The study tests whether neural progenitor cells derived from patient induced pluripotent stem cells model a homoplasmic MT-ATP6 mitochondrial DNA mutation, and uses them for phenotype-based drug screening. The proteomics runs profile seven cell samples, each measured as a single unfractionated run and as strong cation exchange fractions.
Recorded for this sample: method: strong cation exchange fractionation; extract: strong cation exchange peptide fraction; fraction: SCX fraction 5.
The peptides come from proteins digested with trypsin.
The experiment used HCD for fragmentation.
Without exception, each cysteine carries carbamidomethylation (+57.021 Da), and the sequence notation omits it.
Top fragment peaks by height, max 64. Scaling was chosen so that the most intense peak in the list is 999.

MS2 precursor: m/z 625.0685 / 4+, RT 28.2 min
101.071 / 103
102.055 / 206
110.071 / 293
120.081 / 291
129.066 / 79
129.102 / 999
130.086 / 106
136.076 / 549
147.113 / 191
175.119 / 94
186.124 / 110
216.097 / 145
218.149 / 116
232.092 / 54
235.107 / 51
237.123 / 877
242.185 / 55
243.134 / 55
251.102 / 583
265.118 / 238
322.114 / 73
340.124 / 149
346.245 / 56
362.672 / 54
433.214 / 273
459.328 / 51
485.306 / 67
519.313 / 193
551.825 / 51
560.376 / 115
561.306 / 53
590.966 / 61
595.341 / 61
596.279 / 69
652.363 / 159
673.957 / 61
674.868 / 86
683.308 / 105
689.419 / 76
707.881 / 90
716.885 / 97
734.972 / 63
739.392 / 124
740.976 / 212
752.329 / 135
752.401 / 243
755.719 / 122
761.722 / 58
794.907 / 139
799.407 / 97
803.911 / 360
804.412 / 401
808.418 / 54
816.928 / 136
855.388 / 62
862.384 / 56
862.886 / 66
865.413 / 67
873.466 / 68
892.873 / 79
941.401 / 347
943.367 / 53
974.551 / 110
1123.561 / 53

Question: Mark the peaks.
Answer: immonium Q at 101.071; immonium E at 102.055; immonium H at 110.071; y1-H2O at 129.102; y1-NH3 at 130.086; y1 at 147.113; b2 at 216.097; y2 at 218.149; y3 at 346.245; b8 2+ at 433.214; y4 at 459.328; y10 2+ at 551.825; y5 at 560.376; y11 2+ at 595.341; y12 2+ at 652.363; y6 at 689.419; y13-H2O 2+ at 707.881; y13 2+ at 716.885; b7 at 752.329; y14 2+ at 752.401; y22 3+ at 799.407; y15-NH3 2+ at 808.418; y15 2+ at 816.928; b16 2+ at 855.388; b8 at 865.413; y16 2+ at 873.466; y9 at 974.551

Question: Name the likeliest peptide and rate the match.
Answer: TNQEHAALEAENSKGEVETLKAK
ID confidence: 0.99

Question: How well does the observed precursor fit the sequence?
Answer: Calc. m/z 625.0687, error -0.3 ppm.

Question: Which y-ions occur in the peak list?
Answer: y1, y2, y3, y4, y5, y6, y9, y10, y11, y12, y13, y14, y15, y16 and y22.

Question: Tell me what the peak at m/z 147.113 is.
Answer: You are looking at y1 at m/z 147.113, which corresponds to the last residue (K), charge 1+.